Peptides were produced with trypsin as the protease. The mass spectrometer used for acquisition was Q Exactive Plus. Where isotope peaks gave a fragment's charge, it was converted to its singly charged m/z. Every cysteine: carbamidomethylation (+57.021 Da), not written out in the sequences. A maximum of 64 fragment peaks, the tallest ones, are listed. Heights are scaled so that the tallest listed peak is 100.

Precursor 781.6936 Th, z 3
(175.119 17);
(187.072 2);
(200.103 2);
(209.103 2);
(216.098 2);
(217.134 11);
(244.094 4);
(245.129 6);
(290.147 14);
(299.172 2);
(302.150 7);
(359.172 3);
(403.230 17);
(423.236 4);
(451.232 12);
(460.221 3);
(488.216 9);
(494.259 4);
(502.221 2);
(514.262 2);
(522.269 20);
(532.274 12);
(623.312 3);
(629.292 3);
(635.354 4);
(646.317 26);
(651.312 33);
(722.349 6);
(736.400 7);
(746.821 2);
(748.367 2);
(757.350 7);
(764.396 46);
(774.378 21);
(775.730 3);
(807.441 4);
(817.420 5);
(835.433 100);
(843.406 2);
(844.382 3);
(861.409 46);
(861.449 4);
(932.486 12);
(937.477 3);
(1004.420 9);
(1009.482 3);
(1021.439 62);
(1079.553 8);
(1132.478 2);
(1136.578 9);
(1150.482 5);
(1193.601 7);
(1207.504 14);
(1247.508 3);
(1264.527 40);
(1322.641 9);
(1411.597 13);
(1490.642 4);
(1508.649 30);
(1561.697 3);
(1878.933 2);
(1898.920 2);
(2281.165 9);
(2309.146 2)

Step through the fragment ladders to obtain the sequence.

Converting the precursor at m/z 781.6936 (3+) to neutral mass gives 2342.059 Da.

Stepping through the y ions from the C-terminus, beginning from water plus a proton (19.018):
y1 175.119: +156.101 = R
y2 290.147: +115.028 = D
y3 403.230: +113.083 = L/I
y4 532.274: +129.044 = E
y5 646.317: +114.043 = N
y6 774.378: +128.061 = Q
y7 861.409: +87.031 = S
y8 1021.439: +160.030 = C(+57.02)
y9 1150.482: +129.043 = E
y10 1207.504: +57.022 = G
y11 1264.527: +57.023 = G
y12 1411.597: +147.070 = F
y13 1508.649: +97.052 = P
Difference between MH+ and the last y ion: 834.42 = a stretch that the mass alone does not identify

b ions in order from the N-terminus, measured from a proton (1.007):
b? 451.232: +450.225 = a stretch that the mass alone does not identify
b? 522.269: +71.037 = A
b? 651.312: +129.043 = E
b? 764.396: +113.084 = L/I
b? 835.433: +71.037 = A
b? 932.486: +97.053 = P
b? 1079.553: +147.067 = F
b? 1136.578: +57.025 = G
b? 1193.601: +57.023 = G
b? 1322.641: +129.040 = E

Reading, N- to C-terminus: (450.225 Da)AELAPFGGECSQNELDR (unresolved stretches are given as masses). Leu and Ile weigh the same, so both are written L.

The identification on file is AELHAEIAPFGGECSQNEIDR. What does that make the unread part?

450.225 Da is AELH, whose residues add up to 450.223.
Whole peptide: calculated 2342.060 Da, measured 2342.059.

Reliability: 99%
Peaks accounted for: 835.433 [b8+], 1021.439 [y8+], 764.396 [b7+], 861.409 [y7+], 1264.527 [y11+], 651.312 [b6+], 1508.649 [y13+], 646.317 [y5+], 774.378 [y6+], 522.269 [b5+], 403.230 [y3+], 175.119 [y1+], 1207.504 [y10+], 290.147 [y2+], 1411.597 [y12+], 451.232 [b4+], 932.486 [b9+], 532.274 [y4+], 217.134 [internal PF-CO], 1322.641 [b13+], 488.216 [internal PFGGE], 1136.578 [b11+], 1004.420 [y8-NH3+], 1079.553 [b10+], 1193.601 [b12+], 736.400 [a7+], 757.350 [y6-NH3+], 302.150 [internal PFG], 245.129 [internal PF], 817.420 [b8-H2O+], 1150.482 [y9+], 244.094 [internal NE], 1490.642 [y13-H2O+], 423.236 [a4+], 807.441 [a8+], 359.172 [internal PFGG], 844.382 [y7-NH3+], 1247.508 [y11-NH3+], 629.292 [y5-NH3+], 502.221 [y8-H2O++], 187.072 [internal GE], 209.103 [internal HA], 1132.478 [y9-H2O+], 843.406 [y7-H2O+], 216.098 [internal SQ], 514.262 [y4-H2O+]